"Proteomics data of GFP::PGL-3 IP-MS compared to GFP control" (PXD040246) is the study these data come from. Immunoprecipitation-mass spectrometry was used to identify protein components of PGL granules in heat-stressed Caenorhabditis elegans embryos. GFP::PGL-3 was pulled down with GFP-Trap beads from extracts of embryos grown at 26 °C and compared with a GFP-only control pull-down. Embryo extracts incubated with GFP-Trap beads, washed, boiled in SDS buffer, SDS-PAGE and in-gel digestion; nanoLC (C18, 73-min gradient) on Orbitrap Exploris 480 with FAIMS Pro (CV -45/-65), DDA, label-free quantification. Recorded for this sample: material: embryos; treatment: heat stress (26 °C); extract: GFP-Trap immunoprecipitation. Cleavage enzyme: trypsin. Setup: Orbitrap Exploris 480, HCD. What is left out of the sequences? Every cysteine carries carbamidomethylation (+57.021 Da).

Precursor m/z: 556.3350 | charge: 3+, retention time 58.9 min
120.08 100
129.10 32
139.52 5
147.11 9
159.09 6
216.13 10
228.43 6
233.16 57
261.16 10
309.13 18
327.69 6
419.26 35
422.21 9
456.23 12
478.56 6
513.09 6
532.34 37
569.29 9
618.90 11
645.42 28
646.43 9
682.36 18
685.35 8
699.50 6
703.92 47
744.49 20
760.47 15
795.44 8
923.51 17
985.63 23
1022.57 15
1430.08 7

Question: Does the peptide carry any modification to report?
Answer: No, none.

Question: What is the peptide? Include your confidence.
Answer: FLGNHIIQVLLGSKK
Confidence in the match: 0.90
Alternative assignments: none found

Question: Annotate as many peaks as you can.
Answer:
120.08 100 immonium F
129.10 32 y1-H2O
139.52 5 ?
147.11 9 y1
159.09 6 ?
216.13 10 internal-SK
228.43 6 ?
233.16 57 a2
261.16 10 b2
309.13 18 internal-GNH
327.69 6 ?
419.26 35 y4
422.21 9 internal-LGNH
456.23 12 ?
478.56 6 ?
513.09 6 ?
532.34 37 y5
569.29 9 b5
618.90 11 ?
645.42 28 y6
646.43 9 ?
682.36 18 b6
685.35 8 ?
699.50 6 ?
703.92 47 y13++
744.49 20 y7
760.47 15 y14++
795.44 8 b7
923.51 17 b8
985.63 23 y9
1022.57 15 b9
1430.08 7 ?

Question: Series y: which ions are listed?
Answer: y1, y4, y5, y6, y7, y9, y13 and y14.

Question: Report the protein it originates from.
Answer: Guanyl-specific ribonuclease pgl-1 (pgl-1, Q9TZQ3), residues 310 to 324.